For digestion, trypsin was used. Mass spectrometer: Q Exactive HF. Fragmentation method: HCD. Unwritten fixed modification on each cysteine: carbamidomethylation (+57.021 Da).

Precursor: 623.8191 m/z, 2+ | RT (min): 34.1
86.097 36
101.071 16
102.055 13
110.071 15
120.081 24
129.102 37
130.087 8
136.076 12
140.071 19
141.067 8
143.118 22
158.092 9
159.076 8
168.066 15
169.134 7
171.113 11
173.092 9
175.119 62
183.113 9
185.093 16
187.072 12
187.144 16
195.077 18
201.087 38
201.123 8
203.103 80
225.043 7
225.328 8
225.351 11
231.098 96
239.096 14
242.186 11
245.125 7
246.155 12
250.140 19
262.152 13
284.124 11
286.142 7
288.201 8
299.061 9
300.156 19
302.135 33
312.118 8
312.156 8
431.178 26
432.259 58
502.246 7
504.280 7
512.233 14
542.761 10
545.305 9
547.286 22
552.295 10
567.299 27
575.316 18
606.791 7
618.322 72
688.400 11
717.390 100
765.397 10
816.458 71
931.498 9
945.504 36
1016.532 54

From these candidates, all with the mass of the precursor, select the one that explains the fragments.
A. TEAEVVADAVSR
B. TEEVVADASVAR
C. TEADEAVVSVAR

A
b and y ions that find a matching peak: 12 for A, 6 for B and 7 for C.

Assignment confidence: secure
Fragment annotation: 102.055 (immonium E), 143.118 (int VA-CO), 158.092 (y1-NH3), 159.076 (int AD-CO), 171.113 (int VA), 173.092 (int EA-CO), 175.119 (y1), 187.072 (int AD), 201.087 (int EA), 203.103 (a2), 231.098 (b2), 245.125 (y2-NH3), 262.152 (y2), 284.124 (b3-H2O), 286.142 (int VAD), 300.156 (int AEV), 302.135 (b3), 431.178 (b4), 432.259 (y4), 512.233 (b5-H2O), 547.286 (y5), 618.322 (y6), 717.390 (y7), 816.458 (y8), 945.504 (y9), 1016.532 (y10)